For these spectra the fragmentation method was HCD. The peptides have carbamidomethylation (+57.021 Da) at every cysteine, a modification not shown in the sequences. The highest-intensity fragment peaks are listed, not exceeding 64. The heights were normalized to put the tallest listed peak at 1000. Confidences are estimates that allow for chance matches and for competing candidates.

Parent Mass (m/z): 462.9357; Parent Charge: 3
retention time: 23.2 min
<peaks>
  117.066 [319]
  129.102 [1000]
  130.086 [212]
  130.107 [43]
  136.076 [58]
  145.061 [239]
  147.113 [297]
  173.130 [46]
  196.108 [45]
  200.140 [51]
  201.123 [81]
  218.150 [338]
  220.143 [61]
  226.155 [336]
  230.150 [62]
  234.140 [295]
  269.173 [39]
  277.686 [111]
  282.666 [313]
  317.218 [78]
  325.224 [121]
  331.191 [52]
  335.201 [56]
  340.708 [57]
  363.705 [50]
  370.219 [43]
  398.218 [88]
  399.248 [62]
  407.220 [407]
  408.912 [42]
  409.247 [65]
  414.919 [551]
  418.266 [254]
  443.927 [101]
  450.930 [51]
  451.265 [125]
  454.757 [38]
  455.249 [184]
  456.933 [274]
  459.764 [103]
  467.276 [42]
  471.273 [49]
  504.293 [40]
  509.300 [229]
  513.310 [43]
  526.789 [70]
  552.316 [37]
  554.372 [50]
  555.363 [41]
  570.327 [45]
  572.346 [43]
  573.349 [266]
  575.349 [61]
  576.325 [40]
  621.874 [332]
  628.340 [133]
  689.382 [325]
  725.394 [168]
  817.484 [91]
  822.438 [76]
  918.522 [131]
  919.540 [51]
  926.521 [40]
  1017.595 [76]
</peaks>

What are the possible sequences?
GSPKVTKDGVTVAK (prob. 0.99)

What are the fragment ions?
147.113	y1+
218.150	y2+
317.218	y3+
418.266	y4+
689.382	y7+
817.484	y8+
409.247	y8++
918.522	y9+
459.764	y9++
1017.595	y10+
509.300	y10++
573.349	y11++
621.874	y12++
414.919	y12+++
443.927	y13+++
145.061	b2+
570.327	b6+
129.102	y1-H2O+
130.086	y1-NH3+
200.140	y2-H2O+
201.123	y2-NH3+
451.265	b5-H2O+
552.316	b6-H2O+
340.708	b7-H2O++
398.218	b8-H2O++
526.789	b11-H2O++
576.325	b12-H2O++
117.066	a2+
456.933	precursor-H2O+++
226.155	int(PK)
230.150	int(TK)
325.224	int(PKV)
130.107	y1-H2O+ isotope